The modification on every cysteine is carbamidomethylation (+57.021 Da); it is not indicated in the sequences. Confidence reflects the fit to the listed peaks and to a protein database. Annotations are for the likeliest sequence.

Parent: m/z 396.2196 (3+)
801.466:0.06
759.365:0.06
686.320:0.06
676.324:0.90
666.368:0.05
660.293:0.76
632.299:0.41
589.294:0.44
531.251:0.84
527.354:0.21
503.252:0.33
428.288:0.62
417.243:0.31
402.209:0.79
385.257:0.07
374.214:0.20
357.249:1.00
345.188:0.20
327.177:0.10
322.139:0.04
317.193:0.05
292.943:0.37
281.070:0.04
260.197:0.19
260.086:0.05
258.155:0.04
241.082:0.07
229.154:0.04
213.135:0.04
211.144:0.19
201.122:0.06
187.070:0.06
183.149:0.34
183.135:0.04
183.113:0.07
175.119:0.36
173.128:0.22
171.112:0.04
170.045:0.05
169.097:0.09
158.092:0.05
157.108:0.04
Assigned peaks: AP internal = 169.097; VA internal = 171.112; PL-28 internal = 183.149; GE internal = 187.070; PL internal = 211.144; b2 = 258.155; y2 = 260.197; a3 = 317.193; b6-17^2+ = 322.139; b3-18 = 327.177; b3 = 345.188; y3 = 357.249; a4 = 374.214; b4 = 402.209; y4 = 428.288; y5 = 527.354; b5 = 531.251; a6 = 632.299; b6 = 660.293; b7 = 759.365
Top candidate: RTSGEEVAPLK (99%)
Precursor mass error: +1.4 ppm
Cleavages seen: 8 of 10
Organism: Pseudomonas aeruginosa
Observed mass: 1185.637 Da
Peptide ends: one end was not made by the enzyme
Order not shown by the fragments: R1-T2, L10-K11

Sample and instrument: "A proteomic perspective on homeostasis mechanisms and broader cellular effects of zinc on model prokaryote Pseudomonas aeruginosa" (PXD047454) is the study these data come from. Sample organism: Pseudomonas aeruginosa PAO1. Conditions of this sample: material: cells; medium: M9 minimal medium; time: 16 h (mid-log phase). The sample was digested using trypsin. Note that the instrument was Q Exactive.